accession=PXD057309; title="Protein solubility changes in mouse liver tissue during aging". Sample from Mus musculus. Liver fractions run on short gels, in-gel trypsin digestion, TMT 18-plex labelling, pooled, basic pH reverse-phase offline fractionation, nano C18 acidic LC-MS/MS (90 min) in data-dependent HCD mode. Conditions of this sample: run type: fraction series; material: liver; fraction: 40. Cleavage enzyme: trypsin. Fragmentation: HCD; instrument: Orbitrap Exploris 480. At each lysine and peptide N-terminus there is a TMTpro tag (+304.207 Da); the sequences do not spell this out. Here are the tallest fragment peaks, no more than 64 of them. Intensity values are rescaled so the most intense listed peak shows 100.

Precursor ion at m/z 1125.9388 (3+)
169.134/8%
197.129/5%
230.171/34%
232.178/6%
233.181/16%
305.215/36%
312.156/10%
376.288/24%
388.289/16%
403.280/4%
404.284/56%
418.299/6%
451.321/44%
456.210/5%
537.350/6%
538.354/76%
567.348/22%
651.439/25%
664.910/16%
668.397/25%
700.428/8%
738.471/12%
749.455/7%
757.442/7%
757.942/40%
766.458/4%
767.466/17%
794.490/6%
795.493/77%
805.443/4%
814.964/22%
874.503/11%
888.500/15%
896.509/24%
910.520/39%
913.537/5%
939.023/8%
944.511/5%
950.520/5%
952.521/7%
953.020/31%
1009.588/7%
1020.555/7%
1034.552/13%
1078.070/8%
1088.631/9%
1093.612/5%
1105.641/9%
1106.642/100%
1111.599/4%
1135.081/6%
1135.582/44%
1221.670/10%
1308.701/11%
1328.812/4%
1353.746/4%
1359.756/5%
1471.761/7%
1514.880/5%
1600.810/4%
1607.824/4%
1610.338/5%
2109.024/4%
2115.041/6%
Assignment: VYTVEKADNFEYSDPVDGSISK
Assignment confidence: confident
Other possibilities: n/a
Chemical formula: C133[13C]21H238N28[15N]6O49
Explained intensity: 81%
From protein: Phosphoglucomutase-1 (Pgm1, Q9D0F9)
Position in protein: 465-486
Species: Mus musculus
Interpreted peaks: 169.13 (int PV-CO), 197.13 (int PV), 305.22 (whole tag), 312.16 (int DPV), 376.29 (a1), 404.28 (b1), 451.32 (y1), 456.21 (int PVDGS), 538.35 (y2), 567.35 (b2), 651.44 (y3), 664.91 (b6^2), 668.40 (b3), 700.43 (b7^2), 738.47 (y4), 749.46 (b4-H2O), 757.94 (b8^2), 767.47 (b4), 795.49 (y5), 814.96 (b9^2), 888.50 (b10^2), 896.51 (b5), 910.52 (y6), 944.51 (b11-NH3^2), 953.02 (b11^2), 1009.59 (y7), 1034.55 (b12^2), 1078.07 (b13^2), 1088.63 (y8-H2O), 1106.64 (y8), 1135.58 (b14^2), 1221.67 (y9), 1308.70 (y10), 1328.81 (b6), 1471.76 (y11), 1514.88 (b8), 1600.81 (y12)